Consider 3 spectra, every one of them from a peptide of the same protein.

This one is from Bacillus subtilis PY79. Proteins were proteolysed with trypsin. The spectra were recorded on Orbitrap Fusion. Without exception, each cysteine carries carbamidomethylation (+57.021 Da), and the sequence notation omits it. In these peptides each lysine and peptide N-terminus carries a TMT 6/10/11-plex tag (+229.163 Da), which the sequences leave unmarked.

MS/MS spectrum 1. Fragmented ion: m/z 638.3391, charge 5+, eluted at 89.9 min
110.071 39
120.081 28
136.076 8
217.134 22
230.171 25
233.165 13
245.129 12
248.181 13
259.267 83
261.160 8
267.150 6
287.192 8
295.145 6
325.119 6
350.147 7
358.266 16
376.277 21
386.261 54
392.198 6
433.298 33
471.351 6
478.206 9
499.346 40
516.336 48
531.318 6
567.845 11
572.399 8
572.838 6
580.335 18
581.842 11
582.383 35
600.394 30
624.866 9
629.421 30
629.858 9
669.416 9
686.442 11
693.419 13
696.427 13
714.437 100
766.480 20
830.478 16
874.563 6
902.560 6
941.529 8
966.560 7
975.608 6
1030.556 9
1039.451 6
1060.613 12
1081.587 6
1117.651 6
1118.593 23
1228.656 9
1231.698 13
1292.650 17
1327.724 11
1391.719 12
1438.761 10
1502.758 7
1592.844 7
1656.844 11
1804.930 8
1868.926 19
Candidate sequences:
  GVITNPFFLTPDHQVFDAEHLM[Oxidation]GK - high, 99%
Identified fragments: imm H (110.071), imm F (120.081), internal PF-CO (217.134), cleaved tag (230.171), internal FL-CO (233.165), internal PF (245.129), internal FL (261.160), internal FF-CO (267.150), b1 (287.192), internal FF (295.145), internal PDH (350.147), a2 (358.266), y1 (376.277), b2 (386.261), internal PFF (392.198), y2 (433.298), a3 (471.351), internal PDHQ (478.206), b3 (499.346), y3-CH4SO (516.336), a4 (572.399), y3 (580.335), b4-H2O (582.383), b4 (600.394), y4-CH4SO (629.421), a5 (686.442), y4 (693.419), b5-H2O (696.427), b5 (714.437), y5-CH4SO (766.480), y5 (830.478), b7-NH3 (941.529), y7-CH4SO (966.560), y7 (1030.556), y8-CH4SO (1081.587), y9-CH4SO (1228.656), y9 (1292.650), y10-CH4SO (1327.724), y10 (1391.719), y11-NH3 (1502.758), y12-CH4SO (1592.844), y12 (1656.844), y14-CH4SO (1804.930), y14 (1868.926)

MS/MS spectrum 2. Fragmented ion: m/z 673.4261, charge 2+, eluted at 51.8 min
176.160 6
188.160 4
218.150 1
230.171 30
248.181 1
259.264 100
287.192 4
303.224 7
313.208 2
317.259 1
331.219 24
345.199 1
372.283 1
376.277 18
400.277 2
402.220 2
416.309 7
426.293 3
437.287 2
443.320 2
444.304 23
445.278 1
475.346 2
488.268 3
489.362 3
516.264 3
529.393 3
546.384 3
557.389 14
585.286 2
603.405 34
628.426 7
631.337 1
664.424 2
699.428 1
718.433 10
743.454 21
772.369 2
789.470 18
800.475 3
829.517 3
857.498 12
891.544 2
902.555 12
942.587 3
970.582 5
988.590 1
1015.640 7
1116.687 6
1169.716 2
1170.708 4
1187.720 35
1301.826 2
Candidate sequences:
  TIIADGGIK - high, 99%
Identified fragments: cleaved tag (230.171), a1 (303.224), b1 (331.219), y1 (376.277), a2 (416.309), b2-H2O (426.293), b2 (444.304), y2 (489.362), a3 (529.393), y3 (546.384), b3 (557.389), y4 (603.405), b4 (628.426), precursor-H2O(2+) (664.424), y5 (718.433), b5 (743.454), y6 (789.470), b6 (800.475), b7 (857.498), y7 (902.555), a8 (942.587), b8 (970.582), y8 (1015.640)

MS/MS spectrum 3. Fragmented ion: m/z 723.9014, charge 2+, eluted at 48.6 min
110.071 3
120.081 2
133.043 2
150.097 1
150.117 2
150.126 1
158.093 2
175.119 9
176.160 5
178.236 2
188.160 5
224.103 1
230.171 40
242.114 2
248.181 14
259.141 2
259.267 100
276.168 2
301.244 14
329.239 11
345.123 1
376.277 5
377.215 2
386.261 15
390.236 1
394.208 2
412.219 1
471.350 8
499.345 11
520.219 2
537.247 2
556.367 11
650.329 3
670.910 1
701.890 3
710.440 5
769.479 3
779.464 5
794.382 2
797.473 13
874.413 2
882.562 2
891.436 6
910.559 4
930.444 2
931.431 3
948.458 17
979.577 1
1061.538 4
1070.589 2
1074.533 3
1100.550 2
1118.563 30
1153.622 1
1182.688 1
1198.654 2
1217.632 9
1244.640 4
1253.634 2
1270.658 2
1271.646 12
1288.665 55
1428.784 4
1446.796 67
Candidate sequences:
  VGIGPGSICTTR - high, 99%
Identified fragments: imm C(cam) (133.043), y1-NH3 (158.093), y1 (175.119), internal PGS-H2O (224.103), cleaved tag (230.171), internal PGS (242.114), y2-NH3 (259.141), y2 (276.168), a1 (301.244), b1 (329.239), y3 (377.215), b2 (386.261), a3 (471.350), b3 (499.345), y4-NH3 (520.219), y4 (537.247), b4 (556.367), y5 (650.329), b6 (710.440), a7 (769.479), b7-H2O (779.464), y7 (794.382), b7 (797.473), y8-NH3 (874.413), a8 (882.562), y8 (891.436), b8 (910.559), y9-H2O (930.444), y9-NH3 (931.431), y9 (948.458), y10 (1061.538), b9 (1070.589), y11-H2O (1100.550), y11 (1118.563), b10-H2O (1153.622), precursor (1446.796)

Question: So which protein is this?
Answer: Inosine-5'-monophosphate dehydrogenase (guaB, P21879).

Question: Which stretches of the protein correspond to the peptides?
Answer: GVITNPFFLTPDHQVFDAEHLMGK (94-117), VGIGPGSICTTR (300-311), TIIADGGIK (337-345).

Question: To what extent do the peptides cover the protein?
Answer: In residues: 45 of 488, or 9%.